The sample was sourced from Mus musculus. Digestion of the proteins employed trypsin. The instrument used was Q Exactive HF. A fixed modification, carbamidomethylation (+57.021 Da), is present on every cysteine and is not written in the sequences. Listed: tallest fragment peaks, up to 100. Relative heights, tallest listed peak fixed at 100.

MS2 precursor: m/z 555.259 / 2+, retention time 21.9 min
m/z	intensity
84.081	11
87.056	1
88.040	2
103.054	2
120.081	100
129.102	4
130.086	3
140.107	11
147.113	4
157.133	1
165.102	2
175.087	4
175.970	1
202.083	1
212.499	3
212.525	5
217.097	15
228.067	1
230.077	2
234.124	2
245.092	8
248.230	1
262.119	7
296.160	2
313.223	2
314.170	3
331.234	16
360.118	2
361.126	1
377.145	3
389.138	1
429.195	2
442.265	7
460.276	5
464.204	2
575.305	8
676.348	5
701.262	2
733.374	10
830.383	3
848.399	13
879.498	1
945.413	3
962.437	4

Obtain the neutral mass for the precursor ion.
From (m/z − 1.00728) × 2 we get 1108.503 Da.

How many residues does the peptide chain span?
Residues: 9.

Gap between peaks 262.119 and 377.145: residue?
They sit 115.026 apart, and that matches aspartate (D) (residue mass 115.027).

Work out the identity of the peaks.
147.113 (y1) | 331.234 (y2) | 460.276 (y3) | 575.305 (y4) | 676.348 (y5) | 733.374 (y6) | 848.399 (y7) | 962.437 (y8) | 262.119 (b2) | 377.145 (b3) | 129.102 (y1-H2O) | 130.086 (y1-NH3) | 313.223 (y2-H2O) | 442.265 (y3-H2O) | 830.383 (y7-H2O) | 245.092 (b2-NH3) | 360.118 (b3-NH3) | 234.124 (a2) | 202.083 (ND-CO internal) | 230.077 (ND internal) | 296.160 (EK[Propionyl]-H2O internal) | 314.170 (EK[Propionyl] internal) | 429.195 (DEK[Propionyl] internal) | 84.081 (imm. K-NH3) | 87.056 (imm. N) | 88.040 (imm. D) | 120.081 (imm. F)

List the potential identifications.
FNDGTDEK[Propionyl]K
Certainty: very likely
Competing matches: none close